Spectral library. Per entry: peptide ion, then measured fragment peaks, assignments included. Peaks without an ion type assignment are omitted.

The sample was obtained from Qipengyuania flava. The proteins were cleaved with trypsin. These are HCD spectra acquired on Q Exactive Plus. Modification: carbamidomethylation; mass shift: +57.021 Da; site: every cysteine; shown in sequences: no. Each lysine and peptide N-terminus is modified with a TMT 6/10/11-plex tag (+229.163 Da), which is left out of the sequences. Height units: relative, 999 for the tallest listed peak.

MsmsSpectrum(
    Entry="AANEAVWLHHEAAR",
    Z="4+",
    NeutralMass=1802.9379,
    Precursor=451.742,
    mzs=[102.06, 110.07, 112.09, 158.09, 159.09, 175.12, 223.15, 230.17, 246.16, 247.13, 251.15, 258.16, 267.11, 273.21, 275.12, 286.15, 292.15, 301.21, 317.19, 344.25, 357.19, 360.68, 372.24, 417.22, 428.22, 437.23, 446.23, 458.29, 486.29, 501.75, 510.26, 536.30, 559.80, 560.30, 566.27, 583.29, 587.33, 595.31, 598.30, 615.33, 658.37, 669.34, 686.37, 720.35, 785.43, 833.43, 1019.51],
    intensities=[429, 959, 42, 78, 618, 351, 75, 323, 28, 22, 187, 144, 125, 125, 116, 185, 228, 470, 256, 113, 44, 761, 581, 182, 28, 149, 404, 123, 999, 205, 383, 24, 117, 141, 43, 979, 305, 78, 108, 837, 35, 177, 415, 545, 37, 182, 80],
    ion=["E immonium", "H immonium", "R-NH3 immonium", "y1-NH3", "W immonium", "y1", "LH-CO internal", "cleaved tag", "y2", "HH-CO internal", "LH internal", "VW-CO internal", "HE internal", "a1", "HH internal", "VW internal", "y5++", "b1", "y3", "a2", "AVW internal", "y6++", "b2", "y7++", "y4-H2O", "WLH internal", "y4", "a3", "b3", "y8-NH3++", "y8++", "VWLH internal", "y9++", "y9++ 13C", "y5-NH3", "y5", "a4", "y10++", "b4-NH3", "b4", "a5", "b5-NH3", "b5", "y6", "b6", "y7", "y8"]
)
Probability correct: 99%

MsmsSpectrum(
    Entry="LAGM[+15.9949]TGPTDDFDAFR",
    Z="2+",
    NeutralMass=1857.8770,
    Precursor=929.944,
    mzs=[120.08, 175.12, 230.17, 305.16, 315.26, 322.19, 343.25, 386.29, 393.22, 414.29, 471.30, 554.35, 655.31, 770.34, 897.94, 1089.54, 1140.49, 1324.57, 1402.65],
    intensities=[45, 133, 344, 35, 140, 32, 167, 30, 310, 102, 28, 36, 151, 191, 999, 30, 156, 43, 82],
    ion=["F immonium", "y1", "cleaved tag", "y2-NH3", "a1", "y2", "b1", "a2", "y3", "b2", "b3", "b4-CH4SO", "y5", "y6", "parent-CH4SO++", "b9", "y10", "y12-CH4SO", "b12-CH4SO"]
)
Probability correct: 99%

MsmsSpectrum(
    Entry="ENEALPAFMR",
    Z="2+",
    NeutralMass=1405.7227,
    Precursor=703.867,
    mzs=[102.05, 104.05, 112.09, 120.08, 158.09, 175.12, 230.17, 289.13, 316.17, 331.22, 359.21, 436.20, 473.25, 574.30, 602.30, 604.29, 621.32, 673.33, 695.35, 734.40, 758.42, 786.42, 805.44, 883.48, 934.48, 954.51, 1048.52],
    intensities=[55, 60, 90, 385, 170, 778, 999, 93, 109, 98, 163, 88, 77, 55, 204, 159, 159, 341, 142, 52, 62, 518, 153, 105, 55, 142, 171],
    ion=["E immonium", "M immonium", "R-NH3 immonium", "F immonium", "y1-NH3", "y1", "cleaved tag", "y2-NH3", "PAF internal", "a1", "b1", "y3-NH3", "b2", "a3", "b3", "y5-NH3", "y5", "b4", "parent-NH3++", "y6", "a5", "b5", "y7", "b6", "y8", "b7", "y9"]
)
Probability correct: 99%